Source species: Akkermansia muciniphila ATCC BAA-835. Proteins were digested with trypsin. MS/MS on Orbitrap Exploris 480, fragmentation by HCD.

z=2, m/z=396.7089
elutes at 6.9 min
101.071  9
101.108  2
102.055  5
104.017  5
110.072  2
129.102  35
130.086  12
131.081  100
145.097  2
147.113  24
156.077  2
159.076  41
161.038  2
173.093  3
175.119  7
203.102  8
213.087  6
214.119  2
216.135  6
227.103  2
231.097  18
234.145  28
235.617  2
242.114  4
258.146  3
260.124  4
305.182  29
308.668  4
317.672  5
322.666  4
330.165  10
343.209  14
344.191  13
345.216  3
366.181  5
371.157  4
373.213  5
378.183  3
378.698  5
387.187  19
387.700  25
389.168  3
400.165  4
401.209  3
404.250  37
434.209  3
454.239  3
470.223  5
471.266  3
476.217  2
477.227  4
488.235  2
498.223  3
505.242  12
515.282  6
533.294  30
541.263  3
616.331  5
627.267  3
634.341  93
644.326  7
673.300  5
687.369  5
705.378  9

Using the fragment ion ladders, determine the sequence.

For precursor m/z 396.7089 and charge 2+: neutral mass 791.403 Da.

Here is the y series, read from the C-terminus and starting from water plus a proton (19.018):
y1 147.113: +128.095 = K
y2 234.145: +87.032 = S
y3 305.182: +71.037 = A
y4 404.250: +99.068 = V
y5 533.294: +129.044 = E
y6 634.341: +101.047 = T
y7 705.378: +71.037 = A
Final y -> MH+: 87.03 = S

b series, read from the N-terminus, beginning at a proton (1.007):
b2 159.076: +158.069 = a gap that fits A + S, or G + T (order open)
b3 260.124: +101.048 = T
b4 389.168: +129.044 = E
b5 488.235: +99.067 = V
Step from the last b ion to MH+ less water: 286.16 = residues left unassigned

We match the spectrum to SATEVASK, calculated mass 791.402 Da.

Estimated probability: 0.99
Explained peaks: 147.113 = y1, 234.145 = y2, 305.182 = y3, 404.250 = y4, 533.294 = y5, 634.341 = y6, 317.672 = y6(2+), 705.378 = y7, 159.076 = b2, 260.124 = b3, 389.168 = b4, 488.235 = b5, 129.102 = y1-H2O, 130.086 = y1-NH3, 216.135 = y2-H2O, 515.282 = y5-H2O, 258.146 = y5-H2O(2+), 616.331 = y6-H2O, 308.668 = y6-H2O(2+), 687.369 = y7-H2O, 344.191 = y7-H2O(2+), 242.114 = b3-H2O, 371.157 = b4-H2O, 470.223 = b5-H2O, 541.263 = b6-H2O, 131.081 = a2, 387.700 = p-H2O(2+), 145.097 = internal AT-CO, 173.093 = internal AT, 203.102 = internal TE-CO, 213.087 = internal TE-H2O, 231.097 = internal TE, 330.165 = internal TEV, 387.187 = internal EVAS, 101.108 = imm. K, 102.055 = imm. E